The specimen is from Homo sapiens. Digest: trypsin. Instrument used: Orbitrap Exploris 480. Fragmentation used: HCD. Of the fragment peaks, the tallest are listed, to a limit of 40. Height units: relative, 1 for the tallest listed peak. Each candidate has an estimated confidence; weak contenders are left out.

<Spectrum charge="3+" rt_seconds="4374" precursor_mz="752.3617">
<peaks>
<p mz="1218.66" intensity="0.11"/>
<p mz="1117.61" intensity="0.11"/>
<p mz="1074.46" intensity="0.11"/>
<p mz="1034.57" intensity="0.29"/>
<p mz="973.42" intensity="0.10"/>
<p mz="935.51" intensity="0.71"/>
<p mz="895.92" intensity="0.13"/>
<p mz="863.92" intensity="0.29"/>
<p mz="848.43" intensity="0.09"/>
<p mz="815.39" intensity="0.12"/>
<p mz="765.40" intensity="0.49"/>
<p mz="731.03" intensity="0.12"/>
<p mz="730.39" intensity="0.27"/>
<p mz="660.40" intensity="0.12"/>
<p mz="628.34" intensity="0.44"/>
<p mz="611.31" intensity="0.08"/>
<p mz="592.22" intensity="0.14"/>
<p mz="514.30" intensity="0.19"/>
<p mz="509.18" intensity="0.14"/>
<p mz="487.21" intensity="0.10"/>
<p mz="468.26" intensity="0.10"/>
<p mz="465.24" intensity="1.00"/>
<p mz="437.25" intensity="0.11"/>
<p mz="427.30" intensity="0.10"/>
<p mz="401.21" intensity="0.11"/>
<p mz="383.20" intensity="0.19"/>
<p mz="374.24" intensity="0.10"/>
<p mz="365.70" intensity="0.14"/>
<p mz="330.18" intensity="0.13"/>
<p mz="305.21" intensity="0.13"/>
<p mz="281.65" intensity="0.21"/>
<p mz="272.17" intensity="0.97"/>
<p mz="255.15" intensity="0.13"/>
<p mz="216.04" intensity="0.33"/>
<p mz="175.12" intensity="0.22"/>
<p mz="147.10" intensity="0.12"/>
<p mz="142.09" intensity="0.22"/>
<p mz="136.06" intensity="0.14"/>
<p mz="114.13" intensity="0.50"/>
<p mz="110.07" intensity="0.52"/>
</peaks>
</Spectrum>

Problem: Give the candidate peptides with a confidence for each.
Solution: (+304.21)-C(+57.02)PPAY(+79.97)TM(+15.99)VGLHNLEPR [confident]

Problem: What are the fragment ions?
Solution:
110.07  imm H
175.12  y1
216.04  imm Y(ph)
255.15  y2-NH3
272.17  y2
305.21  tag ion
383.20  y6^2+
401.21  y3
437.25  a1
465.24  b1
468.26  y8^2+
509.18  PPAY(+79.97) internal
514.30  y4
611.31  y5-NH3
628.34  y5
730.39  b4
731.03  parent-CH4SO^3+
765.40  y6
863.92  y15-CH4SO^2+
895.92  y15^2+
935.51  y8
973.42  b5
1034.57  y9
1074.46  b6
1117.61  y10-CH4SO
1218.66  y11-CH4SO

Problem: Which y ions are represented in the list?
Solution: y1, y2, y3, y4, y5, y6, y8, y9 and y15.

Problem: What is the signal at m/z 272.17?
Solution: The peak at m/z 272.17 is y2: the last 2 residues (PR), charge 1+.